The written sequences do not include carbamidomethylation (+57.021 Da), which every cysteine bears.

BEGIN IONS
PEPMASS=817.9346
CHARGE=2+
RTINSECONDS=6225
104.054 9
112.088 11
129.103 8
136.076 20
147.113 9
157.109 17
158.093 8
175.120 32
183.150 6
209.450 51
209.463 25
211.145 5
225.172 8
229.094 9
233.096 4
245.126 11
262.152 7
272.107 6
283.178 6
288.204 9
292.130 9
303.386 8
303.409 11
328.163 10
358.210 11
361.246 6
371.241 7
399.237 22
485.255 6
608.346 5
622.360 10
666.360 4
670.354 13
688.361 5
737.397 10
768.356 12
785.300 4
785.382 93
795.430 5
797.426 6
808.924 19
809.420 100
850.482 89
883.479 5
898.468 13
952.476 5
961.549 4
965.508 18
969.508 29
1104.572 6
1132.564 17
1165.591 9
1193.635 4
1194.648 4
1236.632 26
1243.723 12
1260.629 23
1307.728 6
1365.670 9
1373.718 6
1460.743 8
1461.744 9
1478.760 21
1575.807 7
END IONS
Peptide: RIEAAEDIAYQLSR
Match confidence: confident
Modified residues: none
Molecular formula: C70H115N21O24
Calculated monoisotopic mass: 1633.8424 Da
Precursor mass error: +7.5 ppm
Source protein: Prohibitin 1 (Phb1, P24156)
Species: Drosophila melanogaster
Neutral mass: 1633.855 Da
Peak identities: 112.088 (imm R-NH3), 136.076 (imm Y), 157.109 (y1-H2O+), 158.093 (y1-NH3+), 175.120 (y1+), 245.126 (y2-NH3+), 262.152 (y2+), 292.130 (int YQ), 358.210 (y3-NH3+), 371.241 (a3+), 399.237 (b3+), 485.255 (b9++), 666.360 (y5+), 670.354 (b6+), 737.397 (y6+), 768.356 (b7-NH3+), 785.382 (b7+), 808.924 (p-H2O++), 809.420 (p-NH3++), 850.482 (y7+), 898.468 (b8+), 952.476 (b9-NH3+), 965.508 (y8+), 969.508 (b9+), 1104.572 (a10+), 1132.564 (b10+), 1165.591 (y10+), 1236.632 (y11+), 1260.629 (b11+), 1365.670 (y12+), 1373.718 (b12+), 1460.743 (b13+), 1461.744 (b13+ isotope), 1478.760 (y13+)

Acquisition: Source organism: Drosophila melanogaster. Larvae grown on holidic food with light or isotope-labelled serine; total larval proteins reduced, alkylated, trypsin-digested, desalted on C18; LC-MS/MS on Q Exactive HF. Protease: trypsin. Ions fragmented via HCD.